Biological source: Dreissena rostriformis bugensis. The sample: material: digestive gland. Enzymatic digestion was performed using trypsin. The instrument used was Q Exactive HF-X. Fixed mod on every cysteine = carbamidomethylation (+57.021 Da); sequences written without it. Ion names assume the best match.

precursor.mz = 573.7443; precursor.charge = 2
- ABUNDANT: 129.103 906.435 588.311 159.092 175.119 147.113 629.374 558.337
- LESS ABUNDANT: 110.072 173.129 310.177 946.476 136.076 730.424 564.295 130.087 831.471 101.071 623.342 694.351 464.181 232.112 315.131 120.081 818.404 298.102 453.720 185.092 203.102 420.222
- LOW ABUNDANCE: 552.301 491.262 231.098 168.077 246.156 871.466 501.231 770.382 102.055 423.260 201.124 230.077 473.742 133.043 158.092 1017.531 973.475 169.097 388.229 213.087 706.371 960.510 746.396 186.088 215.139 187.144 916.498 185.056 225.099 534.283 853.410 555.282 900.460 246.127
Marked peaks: 147.113 = y1 +K; 310.177 = y2 +Y; 423.260 = y3 +I; 552.301 = y4 +E; 623.342 = y5 +A; 770.382 = y6 +M(+15.99); 230.077 = b2 +DN; 129.103 = y1-H2O; 130.087 = y1-NH3; 853.410 = y7-CH4SO; 102.055 = E immonium; 136.076 = Y immonium
Possible identities:
- DNM(+15.99)M(+15.99)AEIYK | high
Modifications: oxidation on M3 and oxidation on M4 | Precursor mass error: +0.7 ppm | Share of listed intensity explained: 26% | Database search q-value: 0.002 | Protein: cathepsin X (DPMN_097718, A0A9D4LAR8) | Measured neutral mass: 1145.474 Da | Order taken from the database: D1-N2